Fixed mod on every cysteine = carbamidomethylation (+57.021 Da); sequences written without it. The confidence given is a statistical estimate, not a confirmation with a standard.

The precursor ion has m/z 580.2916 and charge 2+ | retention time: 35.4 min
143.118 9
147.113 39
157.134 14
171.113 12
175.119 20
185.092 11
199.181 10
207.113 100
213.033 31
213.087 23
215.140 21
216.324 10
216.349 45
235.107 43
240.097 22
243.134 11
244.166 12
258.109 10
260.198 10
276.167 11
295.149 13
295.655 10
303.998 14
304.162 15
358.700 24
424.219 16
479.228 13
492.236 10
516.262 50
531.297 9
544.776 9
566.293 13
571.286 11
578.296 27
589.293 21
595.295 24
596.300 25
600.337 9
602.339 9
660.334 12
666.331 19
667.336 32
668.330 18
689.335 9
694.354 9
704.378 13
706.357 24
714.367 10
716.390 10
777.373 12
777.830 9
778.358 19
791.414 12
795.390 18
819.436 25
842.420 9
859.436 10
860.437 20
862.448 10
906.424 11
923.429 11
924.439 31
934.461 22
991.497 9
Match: AGPDLQVCTAK, almost certain, 99%
Monoisotopic mass: 1158.5703 Da; Precursor mass error: -1.4 ppm; Share of listed intensity explained: 20%
What each peak is: y1 147.113 | y4 479.228 | y9^2 516.262 | y10^2 544.776 | p-H2O^2 571.286 | y5 578.296 | y6-NH3 689.335 | y6 706.357 | y7 819.436 | y8 934.461

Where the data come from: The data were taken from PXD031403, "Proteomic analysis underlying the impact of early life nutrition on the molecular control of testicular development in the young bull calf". The sample is from Bos taurus. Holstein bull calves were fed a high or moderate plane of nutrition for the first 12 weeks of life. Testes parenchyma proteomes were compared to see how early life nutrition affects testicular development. Testis tissue homogenized, digested with PreOmics iST kit; label-free DDA on Q Exactive HF-X with M-Class UPLC, C18 column, 85 min gradient. Recorded for this sample: material: testes parenchyma. The proteins underwent trypsin digestion. Fragment ions were generated by HCD.